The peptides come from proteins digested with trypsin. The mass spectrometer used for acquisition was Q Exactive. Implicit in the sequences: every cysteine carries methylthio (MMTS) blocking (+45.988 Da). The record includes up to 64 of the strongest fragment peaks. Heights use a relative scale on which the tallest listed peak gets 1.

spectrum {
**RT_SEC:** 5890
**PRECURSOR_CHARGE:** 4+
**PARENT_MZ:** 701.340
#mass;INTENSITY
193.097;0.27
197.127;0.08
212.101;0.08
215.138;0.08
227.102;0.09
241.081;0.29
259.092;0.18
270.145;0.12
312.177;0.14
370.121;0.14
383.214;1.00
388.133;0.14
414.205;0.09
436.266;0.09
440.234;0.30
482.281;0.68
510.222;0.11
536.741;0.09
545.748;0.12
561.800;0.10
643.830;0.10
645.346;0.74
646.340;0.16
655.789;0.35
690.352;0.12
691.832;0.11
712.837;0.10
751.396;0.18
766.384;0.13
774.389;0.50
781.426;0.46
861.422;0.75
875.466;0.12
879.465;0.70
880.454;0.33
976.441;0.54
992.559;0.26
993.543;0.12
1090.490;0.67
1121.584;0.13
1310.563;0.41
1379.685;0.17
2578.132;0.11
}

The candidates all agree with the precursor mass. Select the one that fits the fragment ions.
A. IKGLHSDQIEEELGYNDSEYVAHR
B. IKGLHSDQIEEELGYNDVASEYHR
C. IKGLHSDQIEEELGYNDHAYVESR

(A)

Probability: 99%
Peak identities:
mz,ion
241.081,internal EE-18
259.092,internal EE
312.177,y2
370.121,internal EEE-18
383.214,y3
388.133,internal EEE
436.266,internal KGLH
440.234,b8^2
482.281,y4
536.741,y9-18^2
545.748,y9^2
645.346,y5
655.789,y11^2
690.352,b12^2
751.396,b7
766.384,b14-18^2
774.389,y6
861.422,y7
879.465,b8
976.441,y8
992.559,b9
1090.490,y9
1121.584,b10
1310.563,y11
1379.685,b12